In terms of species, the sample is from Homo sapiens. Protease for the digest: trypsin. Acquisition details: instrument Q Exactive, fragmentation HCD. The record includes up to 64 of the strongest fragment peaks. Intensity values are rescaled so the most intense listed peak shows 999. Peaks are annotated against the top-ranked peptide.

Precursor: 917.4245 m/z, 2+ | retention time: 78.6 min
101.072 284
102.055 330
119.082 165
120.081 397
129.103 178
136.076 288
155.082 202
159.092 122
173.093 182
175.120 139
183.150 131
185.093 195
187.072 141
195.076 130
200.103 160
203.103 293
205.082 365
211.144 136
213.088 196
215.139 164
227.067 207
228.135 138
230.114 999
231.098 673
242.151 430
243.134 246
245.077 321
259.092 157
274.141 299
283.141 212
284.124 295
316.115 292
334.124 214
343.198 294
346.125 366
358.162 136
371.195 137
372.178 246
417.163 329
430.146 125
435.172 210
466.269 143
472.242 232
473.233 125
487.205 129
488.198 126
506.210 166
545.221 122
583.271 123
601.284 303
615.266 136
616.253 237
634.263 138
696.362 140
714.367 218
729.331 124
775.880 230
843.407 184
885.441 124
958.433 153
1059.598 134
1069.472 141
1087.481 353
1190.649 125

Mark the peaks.
y2 +DA 205.08, y3 +E 334.12, y4 +T 435.17, y5 +A 506.21, y6 +Q 634.26, b2 +TQ 230.11, b3 +L 343.20, b4 +E 472.24, b5 +E 601.28, b6 +L 714.37, b7 +E 843.41, b8 +D 958.43, b9 +E 1087.48, y2-H2O 187.07, y3-H2O 316.12, y4-H2O 417.16, y5-H2O 488.20, y6-H2O 616.25, b2-NH3 213.09, b5-H2O 583.27, b6-H2O 696.36, b9-H2O 1069.47, int(TED) 346.13, int(LED) 358.16, int(QLE) 371.20, int(LEE) 372.18, int(ELED) 487.21, immonium Q 101.07, immonium E 102.06

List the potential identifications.
TQLEELEDELQATEDA 99%

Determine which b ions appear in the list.
b2, b3, b4, b5, b6, b7, b8 and b9.

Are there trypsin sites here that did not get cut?
No missed sites.

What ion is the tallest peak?
The ion b2 gives the peak at m/z 230.114; it corresponds to the first 2 residues (TQ), charge 1+.

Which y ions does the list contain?
y2, y3, y4, y5 and y6.